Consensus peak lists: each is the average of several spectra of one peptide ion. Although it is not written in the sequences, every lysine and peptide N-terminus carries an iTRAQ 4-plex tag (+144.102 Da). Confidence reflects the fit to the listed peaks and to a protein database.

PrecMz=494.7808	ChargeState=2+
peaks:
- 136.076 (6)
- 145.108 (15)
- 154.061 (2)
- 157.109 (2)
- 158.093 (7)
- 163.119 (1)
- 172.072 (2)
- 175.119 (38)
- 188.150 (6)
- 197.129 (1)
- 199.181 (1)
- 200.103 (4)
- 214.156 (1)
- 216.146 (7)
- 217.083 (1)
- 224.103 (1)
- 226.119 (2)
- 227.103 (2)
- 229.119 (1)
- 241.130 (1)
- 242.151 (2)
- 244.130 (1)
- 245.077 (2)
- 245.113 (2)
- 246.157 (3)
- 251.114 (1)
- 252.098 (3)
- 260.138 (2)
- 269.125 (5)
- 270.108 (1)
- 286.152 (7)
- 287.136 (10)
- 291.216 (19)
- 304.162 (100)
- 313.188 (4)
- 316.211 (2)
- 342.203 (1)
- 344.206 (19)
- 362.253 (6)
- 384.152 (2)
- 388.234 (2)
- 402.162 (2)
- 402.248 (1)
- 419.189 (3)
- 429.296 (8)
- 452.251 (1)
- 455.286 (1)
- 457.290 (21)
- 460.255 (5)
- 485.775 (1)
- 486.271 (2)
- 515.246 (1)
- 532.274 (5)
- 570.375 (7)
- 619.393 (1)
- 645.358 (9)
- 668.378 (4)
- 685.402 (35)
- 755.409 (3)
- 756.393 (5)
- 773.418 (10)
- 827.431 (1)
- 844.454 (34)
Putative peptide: AQLIDER (99%)
Share of listed intensity explained: 74% | Backbone bonds with an ion: 6 of 6 | Residues the ladder does not order: none
Marked peaks: 175.119 -> y1, 304.162 -> y2, 419.189 -> y3, 532.274 -> y4, 645.358 -> y5, 773.418 -> y6, 216.146 -> b1, 344.206 -> b2, 457.290 -> b3, 570.375 -> b4, 685.402 -> b5, 157.109 -> y1-H2O, 158.093 -> y1-NH3, 286.152 -> y2-H2O, 287.136 -> y2-NH3, 402.162 -> y3-NH3, 515.246 -> y4-NH3, 755.409 -> y6-H2O, 756.393 -> y6-NH3, 668.378 -> b5-NH3, 188.150 -> a1, 316.211 -> a2, 429.296 -> a3, 485.775 -> parent-H2O^2, 486.271 -> parent-NH3^2, 214.156 -> internal QL-CO, 217.083 -> internal DE-CO, 229.119 -> internal ID, 242.151 -> internal QL, 245.077 -> internal DE, 342.203 -> internal LID, 145.108 -> whole tag

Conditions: Taxon: Plasmodium falciparum. The method of fragmentation was HCD.